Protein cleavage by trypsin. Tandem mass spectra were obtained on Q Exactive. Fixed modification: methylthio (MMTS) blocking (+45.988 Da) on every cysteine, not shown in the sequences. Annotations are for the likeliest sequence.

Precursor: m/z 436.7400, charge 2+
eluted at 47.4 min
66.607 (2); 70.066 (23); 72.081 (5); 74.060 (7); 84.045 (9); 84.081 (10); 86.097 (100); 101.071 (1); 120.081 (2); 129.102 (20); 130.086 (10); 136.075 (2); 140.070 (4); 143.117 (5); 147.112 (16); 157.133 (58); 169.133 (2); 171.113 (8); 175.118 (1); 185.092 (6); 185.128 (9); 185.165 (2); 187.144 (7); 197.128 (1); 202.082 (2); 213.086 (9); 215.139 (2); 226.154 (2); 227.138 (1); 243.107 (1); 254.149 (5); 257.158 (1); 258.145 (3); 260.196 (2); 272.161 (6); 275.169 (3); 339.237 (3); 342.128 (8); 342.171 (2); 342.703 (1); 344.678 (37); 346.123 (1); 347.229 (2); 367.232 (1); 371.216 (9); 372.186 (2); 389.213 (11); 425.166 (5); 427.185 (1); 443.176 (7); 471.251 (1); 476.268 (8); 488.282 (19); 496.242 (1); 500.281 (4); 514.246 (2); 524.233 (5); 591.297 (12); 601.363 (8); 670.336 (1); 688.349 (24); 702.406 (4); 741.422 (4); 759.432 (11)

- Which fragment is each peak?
  immonium L/I 86.097 | a2 157.133 | y6^2+ 344.678 | y6 688.349 | immonium P 70.066 | y1-H2O 129.102 | y1 147.112 | y5 591.297 | y1-NH3 130.086 | immonium K-NH3 84.081 | internal PD 213.086 | b2 185.128 | immonium E-H2O 84.045 | y4 476.268 | internal PDE 342.128 | internal PDET 443.176 | immonium T 74.060 | internal PD-CO 185.092 | immonium V 72.081 | y3 347.229 | y6-H2O 670.336 | internal DET 346.123

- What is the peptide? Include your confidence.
  ALPDETVK - 0.99

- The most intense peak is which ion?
  m/z 86.097, ion immonium L/I, the immonium ion of leucine or isoleucine.

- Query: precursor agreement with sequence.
  The m/z should be 436.7398 in theory, so the error is +0.4 ppm.

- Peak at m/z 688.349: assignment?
  The peak at m/z 688.349 is the ion y6, which here means the last 6 residues (PDETVK), charge 1+.

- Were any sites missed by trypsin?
  No, none.